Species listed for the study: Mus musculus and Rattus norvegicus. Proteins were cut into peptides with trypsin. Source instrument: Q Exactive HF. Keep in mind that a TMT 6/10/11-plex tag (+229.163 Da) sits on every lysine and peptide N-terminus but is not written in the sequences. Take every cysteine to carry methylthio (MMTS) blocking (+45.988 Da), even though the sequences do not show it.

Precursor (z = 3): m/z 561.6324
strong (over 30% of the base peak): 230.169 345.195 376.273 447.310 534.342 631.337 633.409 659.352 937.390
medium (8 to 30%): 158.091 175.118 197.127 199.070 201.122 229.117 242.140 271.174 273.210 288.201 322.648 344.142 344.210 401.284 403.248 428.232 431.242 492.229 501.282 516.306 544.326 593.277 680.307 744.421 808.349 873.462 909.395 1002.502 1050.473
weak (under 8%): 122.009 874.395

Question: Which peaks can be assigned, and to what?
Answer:
ion	m/z
y3	534.342
b6	937.390
b4	659.352
tag ion	230.169
y1	376.273
y2	447.310
y4	633.409
b7	1050.473
b5	808.349
b2	431.242
b3	544.326
a6	909.395
b1	344.210
a2	403.248
int. SL	201.122
int. LD	229.117

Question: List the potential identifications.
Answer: {"NSLDCEIVSAK": "99%"}